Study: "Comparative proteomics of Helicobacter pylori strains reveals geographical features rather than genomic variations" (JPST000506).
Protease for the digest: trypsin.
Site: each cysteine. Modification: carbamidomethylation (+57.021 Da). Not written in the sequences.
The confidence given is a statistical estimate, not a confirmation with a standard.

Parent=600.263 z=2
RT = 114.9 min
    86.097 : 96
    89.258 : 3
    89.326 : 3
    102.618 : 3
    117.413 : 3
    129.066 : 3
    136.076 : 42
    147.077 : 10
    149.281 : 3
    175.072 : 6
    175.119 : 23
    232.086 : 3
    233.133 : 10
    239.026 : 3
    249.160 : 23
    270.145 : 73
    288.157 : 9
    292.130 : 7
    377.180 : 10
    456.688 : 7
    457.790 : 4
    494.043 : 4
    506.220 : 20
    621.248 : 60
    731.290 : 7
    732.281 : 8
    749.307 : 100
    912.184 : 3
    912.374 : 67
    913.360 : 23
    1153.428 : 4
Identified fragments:
175.119,y1+ +R
377.180,y3+ +SD
506.220,y4+ +E
621.248,y5+ +D
749.307,y6+ +Q
912.374,y7+ +Y
456.688,y7++
175.072,b2+ +SS
288.157,b3+ +L
731.290,y6-H2O+
732.281,y6-NH3+
270.145,b3-H2O+
147.077,a2+
292.130,YQ internal
86.097,immonium L/I
136.076,immonium Y
Candidate sequences:
* SSLYQDESDR 99%
Formula: C48H74N14O22 | Theoretical neutral mass: 1198.5102 Da | Cleavages seen: 7 of 9 | Residues whose order the peaks leave open: S8-D9